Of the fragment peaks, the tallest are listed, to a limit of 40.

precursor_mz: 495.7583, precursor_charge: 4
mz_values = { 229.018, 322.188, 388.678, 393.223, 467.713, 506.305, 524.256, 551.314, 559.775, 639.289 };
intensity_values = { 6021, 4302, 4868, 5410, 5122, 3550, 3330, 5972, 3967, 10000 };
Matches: {"ALHALVQEALGTHGFEMR": "90%"}
Modifications: none; Mass error: -0.3 ppm; Matched intensity: 77%; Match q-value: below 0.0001; Organism: Caenorhabditis elegans; Precursor neutral mass: 1979.004 Da; Order not fixed by the main ion series: A1-H3, V6-E8, G11-T12, G14-R18
What each peak is: y5 (639.289), y6²⁺ (388.678), y8²⁺ (467.713), y9²⁺ (524.256), y10²⁺ (559.775), b3 (322.188), b4 (393.223), b5 (506.305)

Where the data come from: The sample analysed here came from Caenorhabditis elegans. Sample conditions: material: whole animals, neuronal proteins labelled by TurboID; genotype: pan-neuronal pkc-1(A160E) gain of function; pan-neuronal TurboID; time: young adult; extract: streptavidin-enriched proteins, total peptides. The digestion used trypsin. Instrument used: Q Exactive HF. Fragmentation used: HCD.